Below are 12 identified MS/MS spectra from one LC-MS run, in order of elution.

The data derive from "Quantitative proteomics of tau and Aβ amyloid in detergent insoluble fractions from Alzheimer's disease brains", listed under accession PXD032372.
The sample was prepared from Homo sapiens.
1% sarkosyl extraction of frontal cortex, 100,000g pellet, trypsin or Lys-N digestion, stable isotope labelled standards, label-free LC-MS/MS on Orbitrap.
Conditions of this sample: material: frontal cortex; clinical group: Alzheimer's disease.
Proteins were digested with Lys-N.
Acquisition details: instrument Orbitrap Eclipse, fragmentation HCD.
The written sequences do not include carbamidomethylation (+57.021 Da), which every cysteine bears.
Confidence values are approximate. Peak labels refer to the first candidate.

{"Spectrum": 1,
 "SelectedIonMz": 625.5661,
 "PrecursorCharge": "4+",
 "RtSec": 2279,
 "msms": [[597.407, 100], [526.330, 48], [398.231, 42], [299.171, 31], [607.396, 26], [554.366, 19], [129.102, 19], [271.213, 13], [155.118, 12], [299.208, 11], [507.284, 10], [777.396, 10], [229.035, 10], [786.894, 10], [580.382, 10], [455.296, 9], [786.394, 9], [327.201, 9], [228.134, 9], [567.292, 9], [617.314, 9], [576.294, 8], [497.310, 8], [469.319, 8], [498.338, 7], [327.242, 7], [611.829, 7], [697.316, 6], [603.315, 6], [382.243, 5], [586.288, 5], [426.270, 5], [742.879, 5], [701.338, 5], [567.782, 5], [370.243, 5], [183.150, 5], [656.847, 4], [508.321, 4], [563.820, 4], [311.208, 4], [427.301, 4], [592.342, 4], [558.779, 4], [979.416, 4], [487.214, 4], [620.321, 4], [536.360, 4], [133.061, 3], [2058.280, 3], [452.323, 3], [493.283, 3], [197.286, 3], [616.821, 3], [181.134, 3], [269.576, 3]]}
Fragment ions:
  701.338 y6
  507.284 b9^2
  563.820 b10^2 +L
  592.342 b11^2 +G
  656.847 b12^2 +E
  742.879 b14^2 +GD
  786.394 b15^2 +S
  777.396 b15-18^2
  786.894 b15^2 13C
Assignment: KIEPHHTAVLGEGDSVQVENKDP (fairly confident, 90%)
Calculated monoisotopic mass: 2498.2401 Da
Error: -1.9 ppm
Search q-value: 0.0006
Neutral mass: 2498.235 Da

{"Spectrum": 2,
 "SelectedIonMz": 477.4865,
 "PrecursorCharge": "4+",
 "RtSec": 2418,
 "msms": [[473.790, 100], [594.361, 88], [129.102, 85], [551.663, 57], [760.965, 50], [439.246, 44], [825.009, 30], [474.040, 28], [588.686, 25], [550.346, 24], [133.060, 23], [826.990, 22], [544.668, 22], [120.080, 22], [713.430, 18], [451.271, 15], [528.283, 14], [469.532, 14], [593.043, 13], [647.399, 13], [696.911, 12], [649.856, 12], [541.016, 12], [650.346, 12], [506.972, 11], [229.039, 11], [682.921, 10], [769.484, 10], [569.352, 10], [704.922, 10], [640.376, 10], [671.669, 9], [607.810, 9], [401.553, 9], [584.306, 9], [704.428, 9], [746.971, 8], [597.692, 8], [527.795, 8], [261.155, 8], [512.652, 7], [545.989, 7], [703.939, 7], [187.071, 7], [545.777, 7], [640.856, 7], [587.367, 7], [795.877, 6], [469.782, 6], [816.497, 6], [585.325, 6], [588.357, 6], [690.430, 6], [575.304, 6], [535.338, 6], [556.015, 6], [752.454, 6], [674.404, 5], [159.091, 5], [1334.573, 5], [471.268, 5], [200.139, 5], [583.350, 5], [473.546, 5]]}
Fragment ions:
  129.102 b2^2 +KK
  527.795 b9^2
  607.810 b10^2 +C
  795.877 b13^2 +FND
  187.071 y2-17
  120.080 Imm-F
Assignment: KKPVRVCDACFNDLQG (fairly confident, 90%)
Calculated monoisotopic mass: 1905.9189 Da
Error: -1.1 ppm
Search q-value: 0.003
Neutral mass: 1905.917 Da

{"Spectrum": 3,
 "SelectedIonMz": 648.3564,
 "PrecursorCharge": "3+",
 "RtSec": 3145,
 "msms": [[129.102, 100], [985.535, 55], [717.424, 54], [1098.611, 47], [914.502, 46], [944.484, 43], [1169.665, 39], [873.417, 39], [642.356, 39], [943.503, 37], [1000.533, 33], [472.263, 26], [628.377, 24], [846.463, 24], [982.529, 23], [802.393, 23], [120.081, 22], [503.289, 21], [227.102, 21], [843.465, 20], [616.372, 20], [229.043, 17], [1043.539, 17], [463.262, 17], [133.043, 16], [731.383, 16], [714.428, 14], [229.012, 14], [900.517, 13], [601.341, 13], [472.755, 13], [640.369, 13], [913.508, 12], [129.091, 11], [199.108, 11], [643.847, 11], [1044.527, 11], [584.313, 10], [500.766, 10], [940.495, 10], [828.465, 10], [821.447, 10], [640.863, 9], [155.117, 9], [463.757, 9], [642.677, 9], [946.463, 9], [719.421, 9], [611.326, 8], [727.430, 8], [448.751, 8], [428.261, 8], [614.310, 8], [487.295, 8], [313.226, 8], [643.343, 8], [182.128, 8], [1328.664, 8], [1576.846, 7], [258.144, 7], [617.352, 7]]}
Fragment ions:
  503.289 y4
  616.372 y5 +L
  717.424 y6 +T
  846.463 y7 +E
  943.503 y8 +P
  472.263 y8^2
  727.430 b6
  913.508 b8 +EG
  1000.533 b9 +S
  500.766 b9^2
  828.465 y7-18
  463.262 y8-18^2
  463.757 y8-17^2
  448.751 b8-17^2
  982.529 b9-18
  642.356 precursor-18^3
  642.677 precursor-17^3
Assignment: KLRLESEGSPETLTNLR (fairly confident, 90%)
Calculated monoisotopic mass: 1942.0484 Da
Error: -0.5 ppm
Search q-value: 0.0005
Neutral mass: 1942.047 Da

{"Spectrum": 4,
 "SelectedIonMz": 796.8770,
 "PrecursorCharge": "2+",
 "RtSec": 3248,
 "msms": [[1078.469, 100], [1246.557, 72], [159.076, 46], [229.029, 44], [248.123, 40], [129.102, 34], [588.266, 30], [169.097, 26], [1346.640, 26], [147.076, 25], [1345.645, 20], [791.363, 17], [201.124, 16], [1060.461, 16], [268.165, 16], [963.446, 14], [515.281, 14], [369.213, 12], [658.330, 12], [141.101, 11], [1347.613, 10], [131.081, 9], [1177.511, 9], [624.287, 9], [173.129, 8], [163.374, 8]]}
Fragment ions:
  147.076 y2 +GA
  248.123 y3 +T
  515.281 y6 +PAV
  791.363 b7
  963.446 b9 +TA
  1078.469 b10 +D
  588.266 b11^2 +P
  1246.557 b12 +A
  1345.645 b13 +V
  658.330 b6-18
  1060.461 b10-18
  131.081 internal-TG-28
  141.101 internal-PA-28
  159.076 internal-TG
  169.097 internal-PA
  173.129 internal-SL-28
  201.124 internal-SL
  268.165 internal-PAV
  369.213 internal-PAVT
  1346.640 b13 13C
Assignment: KMSESLDTADPAVTGA (fairly confident, 90%)
Calculated monoisotopic mass: 1591.7400 Da
Error: -0.3 ppm
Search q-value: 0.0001
Neutral mass: 1591.739 Da

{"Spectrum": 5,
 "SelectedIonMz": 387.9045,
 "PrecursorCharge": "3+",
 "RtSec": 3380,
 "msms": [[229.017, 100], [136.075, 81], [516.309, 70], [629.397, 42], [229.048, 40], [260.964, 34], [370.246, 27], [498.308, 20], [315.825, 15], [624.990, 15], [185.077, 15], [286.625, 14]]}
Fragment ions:
  516.309 y4
  629.397 y5 +L
  370.246 b3 +KQL
  498.308 y4-18
  136.075 Imm-Y
Assignment: KQLYLERVL (fairly confident, 90%)
Calculated monoisotopic mass: 1160.6917 Da
Error: -0.1 ppm
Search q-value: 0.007
Neutral mass: 1160.692 Da

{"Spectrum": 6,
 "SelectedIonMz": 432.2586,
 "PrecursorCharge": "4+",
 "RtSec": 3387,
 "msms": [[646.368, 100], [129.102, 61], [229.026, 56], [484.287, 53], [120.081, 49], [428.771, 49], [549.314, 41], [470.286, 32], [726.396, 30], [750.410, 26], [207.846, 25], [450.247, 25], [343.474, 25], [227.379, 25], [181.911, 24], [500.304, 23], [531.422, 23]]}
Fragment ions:
  450.247 y3 +FRQ
  549.314 y4 +V
  646.368 y5 +P
  484.287 b8^2
  120.081 Imm-F
Assignment: KLAEIRQQIPVFRQ (fairly confident, 90%)
Calculated monoisotopic mass: 1725.0050 Da
Error: +0.2 ppm
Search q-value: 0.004
Neutral mass: 1725.005 Da

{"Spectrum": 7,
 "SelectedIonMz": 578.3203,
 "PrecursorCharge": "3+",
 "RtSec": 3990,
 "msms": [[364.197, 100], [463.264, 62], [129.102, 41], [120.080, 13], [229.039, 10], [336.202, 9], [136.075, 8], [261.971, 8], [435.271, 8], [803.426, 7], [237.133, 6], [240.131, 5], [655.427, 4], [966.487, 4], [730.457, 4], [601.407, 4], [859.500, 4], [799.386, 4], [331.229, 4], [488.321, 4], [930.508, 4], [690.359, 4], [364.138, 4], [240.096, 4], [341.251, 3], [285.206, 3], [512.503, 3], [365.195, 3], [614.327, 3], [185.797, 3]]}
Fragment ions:
  331.229 y3 +KLA
  803.426 y7
  341.251 b3 +KIV
  488.321 b4 +F
  601.407 b5 +L
  730.457 b6 +E
  859.500 b7 +E
  614.327 y11-18^2
  120.080 Imm-F
Assignment: KIVFLEEASQQEKLA (fairly confident, 90%)
Calculated monoisotopic mass: 1731.9407 Da
Error: -0.9 ppm
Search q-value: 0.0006
Neutral mass: 1731.939 Da

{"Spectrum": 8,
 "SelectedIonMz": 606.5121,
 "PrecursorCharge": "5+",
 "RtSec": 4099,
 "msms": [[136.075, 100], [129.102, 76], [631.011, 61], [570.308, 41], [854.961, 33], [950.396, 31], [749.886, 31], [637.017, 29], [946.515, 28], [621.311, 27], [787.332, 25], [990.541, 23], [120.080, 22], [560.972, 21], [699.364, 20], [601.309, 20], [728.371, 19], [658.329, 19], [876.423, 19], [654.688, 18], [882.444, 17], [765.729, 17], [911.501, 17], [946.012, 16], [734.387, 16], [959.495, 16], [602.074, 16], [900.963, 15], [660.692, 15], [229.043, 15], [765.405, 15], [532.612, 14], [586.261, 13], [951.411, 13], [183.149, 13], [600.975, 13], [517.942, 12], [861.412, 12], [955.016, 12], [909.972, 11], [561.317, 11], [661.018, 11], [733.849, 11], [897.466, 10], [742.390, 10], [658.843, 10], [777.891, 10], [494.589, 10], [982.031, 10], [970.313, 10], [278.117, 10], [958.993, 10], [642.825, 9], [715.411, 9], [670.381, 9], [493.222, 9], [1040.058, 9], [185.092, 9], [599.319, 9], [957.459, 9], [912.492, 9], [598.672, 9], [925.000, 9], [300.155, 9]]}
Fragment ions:
  278.117 y2 +CV
  787.332 y7
  950.396 y8 +Y
  599.319 b6
  300.155 b6^2
  882.444 b9 +APD
  642.825 b12^2 +KHH
  699.364 b13^2 +I
  749.886 b14^2 +T
  532.612 b15^3 +P
  854.961 b16^2 +L
  570.308 b16^3
  911.501 b17^2 +L
  955.016 b18^2 +S
  637.017 b18^3
  990.541 b19^2 +A
  660.692 b19^3
  1040.058 b20^2 +V
  120.080 b3-18^2
  946.012 b18-18^2
  946.515 b18-17^2
  982.031 b19-17^2
  136.075 Imm-Y
Assignment: KGADINAPDKHHITPLLSAVYEGHVSCV (fairly confident, 90%)
Calculated monoisotopic mass: 3027.5236 Da
Error: +0.2 ppm
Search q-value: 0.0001
Neutral mass: 3027.524 Da

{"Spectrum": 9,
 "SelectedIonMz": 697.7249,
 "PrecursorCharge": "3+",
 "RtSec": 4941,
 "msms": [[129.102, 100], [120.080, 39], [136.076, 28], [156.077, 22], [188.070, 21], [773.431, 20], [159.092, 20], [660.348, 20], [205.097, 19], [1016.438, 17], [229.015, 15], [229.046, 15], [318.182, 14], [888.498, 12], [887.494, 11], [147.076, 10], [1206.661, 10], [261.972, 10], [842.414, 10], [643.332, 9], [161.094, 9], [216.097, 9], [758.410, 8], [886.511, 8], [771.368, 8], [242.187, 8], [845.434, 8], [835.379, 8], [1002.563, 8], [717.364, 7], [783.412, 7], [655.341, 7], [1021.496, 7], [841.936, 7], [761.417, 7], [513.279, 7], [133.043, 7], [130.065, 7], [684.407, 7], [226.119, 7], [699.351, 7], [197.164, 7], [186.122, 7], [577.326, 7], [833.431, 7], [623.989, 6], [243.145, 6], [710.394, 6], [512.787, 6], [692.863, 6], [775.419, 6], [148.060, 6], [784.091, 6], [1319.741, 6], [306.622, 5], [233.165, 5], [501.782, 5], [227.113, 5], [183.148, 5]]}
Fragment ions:
  205.097 y1 +W
  318.182 y2 +L
  243.145 b2 +KN
  513.279 b5 +AAQ
  660.348 b6 +F
  773.431 b7 +L
  886.511 b8 +L
  887.494 b16^2
  226.119 b2-17
  120.080 Imm-F
  159.092 Imm-W
Assignment: KNAAQFLLSTNDKTIKLW (fairly confident, 90%)
Calculated monoisotopic mass: 2090.1524 Da
Error: +0.2 ppm
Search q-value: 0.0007
Neutral mass: 2090.153 Da

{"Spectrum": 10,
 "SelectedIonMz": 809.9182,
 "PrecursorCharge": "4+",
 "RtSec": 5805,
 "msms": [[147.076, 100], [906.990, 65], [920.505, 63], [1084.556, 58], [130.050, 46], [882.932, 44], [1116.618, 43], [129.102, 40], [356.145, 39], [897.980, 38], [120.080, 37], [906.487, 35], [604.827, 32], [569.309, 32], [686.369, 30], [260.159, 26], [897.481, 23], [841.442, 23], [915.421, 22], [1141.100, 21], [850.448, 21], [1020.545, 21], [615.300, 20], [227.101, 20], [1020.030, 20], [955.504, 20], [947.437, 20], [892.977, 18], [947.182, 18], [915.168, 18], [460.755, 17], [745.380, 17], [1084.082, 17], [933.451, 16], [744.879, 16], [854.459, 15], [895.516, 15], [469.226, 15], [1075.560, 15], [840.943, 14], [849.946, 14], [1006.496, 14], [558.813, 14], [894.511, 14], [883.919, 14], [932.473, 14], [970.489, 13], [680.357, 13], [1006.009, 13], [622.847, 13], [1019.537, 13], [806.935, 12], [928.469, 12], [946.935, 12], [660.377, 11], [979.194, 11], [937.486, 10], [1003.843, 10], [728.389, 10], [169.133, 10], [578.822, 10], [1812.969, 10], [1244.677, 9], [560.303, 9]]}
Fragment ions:
  147.076 y1 +Q
  920.505 y8
  460.755 y8^2
  1116.618 y10 +PV
  558.813 y10^2
  1244.677 y12 +GA
  622.847 y12^2
  680.357 y13^2 +D
  744.879 y14^2 +E
  882.932 y16^2 +FE
  932.473 y17^2 +V
  1006.009 y18^2 +F
  686.369 b6
  854.459 b8 +PA
  955.504 b9 +T
  130.050 y1-17
  937.486 b9-18
  569.309 b11-18^2
  604.827 b12-18^2
  728.389 b14-17^2
  120.080 Imm-F
  745.380 y14^2 13C
Assignment: KSEVEIPATVTAFVFEEDGAPVPALRQHAQ (fairly confident, 90%)
Calculated monoisotopic mass: 3235.6513 Da
Error: -2.4 ppm
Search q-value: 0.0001
Neutral mass: 3235.644 Da

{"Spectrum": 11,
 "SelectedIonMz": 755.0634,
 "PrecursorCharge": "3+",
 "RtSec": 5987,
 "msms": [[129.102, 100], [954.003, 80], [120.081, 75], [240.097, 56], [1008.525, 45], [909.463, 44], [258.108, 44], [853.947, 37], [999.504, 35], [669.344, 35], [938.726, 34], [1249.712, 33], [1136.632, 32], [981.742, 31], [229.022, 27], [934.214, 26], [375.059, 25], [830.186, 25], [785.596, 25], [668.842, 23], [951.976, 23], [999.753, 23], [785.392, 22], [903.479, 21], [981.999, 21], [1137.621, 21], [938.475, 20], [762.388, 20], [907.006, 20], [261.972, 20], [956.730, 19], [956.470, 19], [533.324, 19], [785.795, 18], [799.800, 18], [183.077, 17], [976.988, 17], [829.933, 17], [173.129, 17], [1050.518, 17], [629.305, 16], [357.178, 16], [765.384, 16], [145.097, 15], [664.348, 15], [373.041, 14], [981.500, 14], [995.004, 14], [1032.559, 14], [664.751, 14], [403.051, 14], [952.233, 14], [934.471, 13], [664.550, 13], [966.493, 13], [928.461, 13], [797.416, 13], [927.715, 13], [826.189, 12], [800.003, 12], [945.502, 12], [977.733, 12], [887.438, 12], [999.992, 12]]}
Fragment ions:
  533.324 y4
  762.388 y6 +ND
  909.463 y7 +F
  1008.525 y8 +V
  1136.632 y9 +K
  1249.712 y10 +I
  853.947 y14^2
  903.479 y15^2 +V
  954.003 y16^2 +T
  258.108 b3 +[+42.0106]-ASG
  357.178 b4 +V
  945.502 y16-17^2
  183.077 b2-18
  240.097 b3-18
  669.344 b13-17^2
  120.081 Imm-F
Assignment: [+42.0106]-ASGVTVNDEVIKVFNDMKVR (confident, 99%)
Calculated monoisotopic mass: 2262.1678 Da
Error: +0.2 ppm
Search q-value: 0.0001
Neutral mass: 2262.168 Da

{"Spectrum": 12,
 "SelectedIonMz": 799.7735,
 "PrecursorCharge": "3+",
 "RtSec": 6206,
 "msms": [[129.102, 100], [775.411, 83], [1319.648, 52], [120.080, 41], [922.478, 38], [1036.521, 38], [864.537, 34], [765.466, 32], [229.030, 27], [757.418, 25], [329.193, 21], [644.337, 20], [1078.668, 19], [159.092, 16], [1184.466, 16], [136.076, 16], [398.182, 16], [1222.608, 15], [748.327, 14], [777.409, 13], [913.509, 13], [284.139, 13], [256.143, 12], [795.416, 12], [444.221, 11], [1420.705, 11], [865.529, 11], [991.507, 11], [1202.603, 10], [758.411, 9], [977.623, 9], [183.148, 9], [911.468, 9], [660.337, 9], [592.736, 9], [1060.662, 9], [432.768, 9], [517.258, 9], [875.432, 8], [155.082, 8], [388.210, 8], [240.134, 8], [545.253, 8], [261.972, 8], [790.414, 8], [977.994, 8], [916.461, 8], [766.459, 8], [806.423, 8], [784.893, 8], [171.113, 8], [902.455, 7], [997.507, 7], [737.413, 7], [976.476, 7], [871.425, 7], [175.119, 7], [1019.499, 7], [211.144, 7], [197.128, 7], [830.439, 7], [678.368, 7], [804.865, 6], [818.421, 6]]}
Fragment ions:
  175.119 y1 +R
  678.368 y6
  775.411 y7 +P
  388.210 y7^2
  922.478 y8 +F
  1036.521 y9 +N
  1222.608 y10 +W
  1319.648 y11 +P
  660.337 y11^2
  1420.705 y12 +T
  765.466 b8
  864.537 b9 +V
  432.768 b9^2
  977.623 b10 +I
  1078.668 b11 +T
  1019.499 y9-17
  240.134 b2-17
  120.080 b2-18^2
  1060.662 b11-18
  171.113 internal-IG
  183.148 internal-PI-28
  211.144 internal-PI
  256.143 internal-PW-28
  284.139 internal-PW
  398.182 internal-PWN
  545.253 internal-PWNF
  159.092 Imm-W
Assignment: KQPIGVAAVITPWNFPSAMITR (fairly confident, 90%)
Calculated monoisotopic mass: 2396.3039 Da
Error: -2.2 ppm
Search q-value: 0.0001
Neutral mass: 2396.299 Da